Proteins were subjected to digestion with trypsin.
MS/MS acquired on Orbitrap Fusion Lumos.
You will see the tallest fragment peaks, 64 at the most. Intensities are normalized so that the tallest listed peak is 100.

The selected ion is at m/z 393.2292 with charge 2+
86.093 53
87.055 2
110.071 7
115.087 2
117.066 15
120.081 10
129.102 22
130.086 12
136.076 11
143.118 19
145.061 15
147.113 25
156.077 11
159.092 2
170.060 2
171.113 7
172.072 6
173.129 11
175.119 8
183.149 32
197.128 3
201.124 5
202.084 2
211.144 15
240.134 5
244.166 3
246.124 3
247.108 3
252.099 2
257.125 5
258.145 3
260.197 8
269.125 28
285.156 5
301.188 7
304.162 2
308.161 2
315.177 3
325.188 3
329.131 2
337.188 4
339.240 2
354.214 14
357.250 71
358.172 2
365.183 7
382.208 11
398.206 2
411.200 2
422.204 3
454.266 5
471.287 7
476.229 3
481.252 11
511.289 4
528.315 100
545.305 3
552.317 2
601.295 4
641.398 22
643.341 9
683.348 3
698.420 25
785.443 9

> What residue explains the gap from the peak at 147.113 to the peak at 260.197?
The residue mass of leucine or isoleucine (L/I) is 113.084, which matches the gap of 113.084.

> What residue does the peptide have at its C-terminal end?
Residue: lysine (K).

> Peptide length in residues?
The peptide is 8 residues long.

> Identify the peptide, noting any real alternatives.
SGIGNPIK 99%

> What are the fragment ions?
| m/z | ion |
|---|---|
| 147.113 | y1 |
| 260.197 | y2 |
| 357.250 | y3 |
| 528.315 | y5 |
| 641.398 | y6 |
| 698.420 | y7 |
| 145.061 | b2 |
| 258.145 | b3 |
| 129.102 | y1-H2O |
| 130.086 | y1-NH3 |
| 339.240 | y3-H2O |
| 454.266 | y4-NH3 |
| 511.289 | y5-NH3 |
| 240.134 | b3-H2O |
| 411.200 | b5-H2O |
| 117.066 | a2 |
| 143.118 | GI-CO internal |
| 171.113 | GI internal |
| 172.072 | GN internal |
| 183.149 | PI-CO internal |
| 211.144 | PI internal |
| 269.125 | GNP internal |
| 285.156 | IGN internal |
| 325.188 | NPI internal |
| 382.208 | IGNP internal |
| 87.055 | imm N |

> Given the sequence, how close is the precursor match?
Theory gives m/z 393.2294; the error is then -0.6 ppm.

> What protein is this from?
Sorbitol dehydrogenase (g.20184, A0A1B6FHW6, Cuerna arida), residues 230 to 237.

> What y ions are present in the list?
y1, y2, y3, y5, y6 and y7.